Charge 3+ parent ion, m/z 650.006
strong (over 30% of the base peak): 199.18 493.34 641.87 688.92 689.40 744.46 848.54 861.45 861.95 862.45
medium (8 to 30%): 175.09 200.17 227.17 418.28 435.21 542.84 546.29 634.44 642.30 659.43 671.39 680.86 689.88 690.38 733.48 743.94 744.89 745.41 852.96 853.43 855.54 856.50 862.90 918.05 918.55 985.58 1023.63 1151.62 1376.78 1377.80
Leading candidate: IIGC(cam)QPQQNHLIQGWR
Posterior probability: 0.99
Competing matches: none in contention
Modifications: carbamidomethylation on C4
Calculated monoisotopic mass: 1946.9897 Da
Share of listed intensity explained: 37%
Cleavages seen: 9 of 15
Protein: Pyridoxal-5'-phosphate-dependent protein beta subunit (Nmar_0670, A9A477)
Organism: Nitrosopumilus maritimus
Precursor neutral mass: 1946.996 Da
Annotated peaks:
861.45 → y14++
199.18 → a2+
688.92 → y11++
227.17 → b2+
1376.78 → y11+
659.43 → y5+
918.05 → y15++
1377.80 → y11+ M+1
546.29 → y4+
418.28 → y3+
175.09 → y1+
642.30 → y5-NH3+
1023.63 → y8+
1151.62 → y9+

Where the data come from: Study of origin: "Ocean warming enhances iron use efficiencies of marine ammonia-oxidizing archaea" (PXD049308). The biological material was derived from Nitrosopumilus maritimus SCM1. Sample conditions: strain: SCM1; material: whole cells; medium: trace metal clean medium with 1 mM ammonia. The protein sample was treated with trypsin for digestion. The instrument in this experiment was Orbitrap Fusion. Fragment masses are of low resolution, good to about 0.5 m/z.